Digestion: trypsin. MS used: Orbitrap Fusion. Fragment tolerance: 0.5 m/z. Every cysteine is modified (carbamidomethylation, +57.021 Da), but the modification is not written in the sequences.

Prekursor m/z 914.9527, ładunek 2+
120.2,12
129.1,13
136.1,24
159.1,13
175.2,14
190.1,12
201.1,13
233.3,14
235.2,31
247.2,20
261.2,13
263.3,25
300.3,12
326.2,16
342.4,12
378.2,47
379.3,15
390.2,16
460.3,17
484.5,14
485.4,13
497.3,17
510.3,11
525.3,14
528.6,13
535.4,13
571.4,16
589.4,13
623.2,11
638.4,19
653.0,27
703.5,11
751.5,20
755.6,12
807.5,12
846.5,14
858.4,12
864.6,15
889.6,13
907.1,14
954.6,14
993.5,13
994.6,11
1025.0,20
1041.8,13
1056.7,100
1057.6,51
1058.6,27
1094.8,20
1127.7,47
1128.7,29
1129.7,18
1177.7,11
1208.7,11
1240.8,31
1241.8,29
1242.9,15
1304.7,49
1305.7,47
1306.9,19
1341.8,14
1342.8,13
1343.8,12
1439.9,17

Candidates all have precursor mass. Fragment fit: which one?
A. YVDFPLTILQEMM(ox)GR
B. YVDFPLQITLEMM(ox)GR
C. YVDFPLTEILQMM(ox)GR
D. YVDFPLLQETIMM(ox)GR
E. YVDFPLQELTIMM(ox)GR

Option C: YVDFPLTEILQMM(ox)GR.

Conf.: 0.85
Not ruled out: YVDFPLTEILQM(ox)MGR, 0.10
Matched peaks (top candidate): 175.2 y1; 510.3 y4; 638.4 y5; 751.5 y6; 864.6 y7; 993.5 y8; 1094.8 y9; 1304.7 y11; 653.0 y11²⁺; 263.3 b2; 378.2 b3; 525.3 b4; 235.2 a2; 497.3 a4 or y8²⁺; 120.2 imm. F; 1305.7 y11 13C